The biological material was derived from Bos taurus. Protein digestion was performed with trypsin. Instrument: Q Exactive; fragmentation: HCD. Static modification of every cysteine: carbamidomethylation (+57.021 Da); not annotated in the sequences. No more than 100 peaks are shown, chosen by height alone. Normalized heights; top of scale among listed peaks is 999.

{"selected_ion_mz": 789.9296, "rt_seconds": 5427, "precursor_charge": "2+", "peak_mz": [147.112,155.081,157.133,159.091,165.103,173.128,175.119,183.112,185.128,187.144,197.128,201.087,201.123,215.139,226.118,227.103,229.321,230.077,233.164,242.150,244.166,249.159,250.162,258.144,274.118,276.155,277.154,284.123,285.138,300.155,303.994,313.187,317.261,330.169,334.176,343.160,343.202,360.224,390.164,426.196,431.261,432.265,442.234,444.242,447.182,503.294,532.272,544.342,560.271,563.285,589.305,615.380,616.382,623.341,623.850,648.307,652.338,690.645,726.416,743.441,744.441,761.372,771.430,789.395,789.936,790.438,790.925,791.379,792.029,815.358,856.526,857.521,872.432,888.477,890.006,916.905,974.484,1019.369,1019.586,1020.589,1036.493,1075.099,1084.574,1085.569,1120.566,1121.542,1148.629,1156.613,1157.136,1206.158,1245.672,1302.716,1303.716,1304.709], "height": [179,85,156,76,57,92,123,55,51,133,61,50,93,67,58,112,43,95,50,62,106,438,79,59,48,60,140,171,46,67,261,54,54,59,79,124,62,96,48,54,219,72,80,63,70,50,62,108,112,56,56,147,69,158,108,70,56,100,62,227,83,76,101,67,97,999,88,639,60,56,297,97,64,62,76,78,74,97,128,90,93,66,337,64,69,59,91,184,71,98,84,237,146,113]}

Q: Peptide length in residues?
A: Residues: 14.

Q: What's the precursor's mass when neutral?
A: The calculation (m/z − 1.00728) × 2 returns 1577.845 Da.

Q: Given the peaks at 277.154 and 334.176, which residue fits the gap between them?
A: Delta = 57.022; match: glycine (G) (residue mass 57.021).

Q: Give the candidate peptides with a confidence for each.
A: YLGPEYLQAIANVK (confident)

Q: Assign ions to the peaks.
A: 147.112 is y1 | 249.159 is a2 | 250.162 is a2 13C | 277.154 is b2 | 284.123 is int. GPE | 313.187 is int. LQA | 334.176 is b3 | 360.224 is y3 | 390.164 is int. PEY | 431.261 is y4 | 432.265 is y4 13C | 532.272 is a5 | 544.342 is y5 | 560.271 is b5 | 615.380 is y6 | 616.382 is y6 13C | 623.341 is y11^2 | 726.416 is y7-NH3 | 743.441 is y7 | 744.441 is y7 13C | 856.526 is y8 | 1019.586 is y9 | 1020.589 is y9 13C | 1148.629 is y10 | 1245.672 is y11

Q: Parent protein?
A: Inhibitor of carbonic anhydrase (INHCA, A0A3Q1MUV9), residues 679 to 692; it is shared, with other genes numbering 1.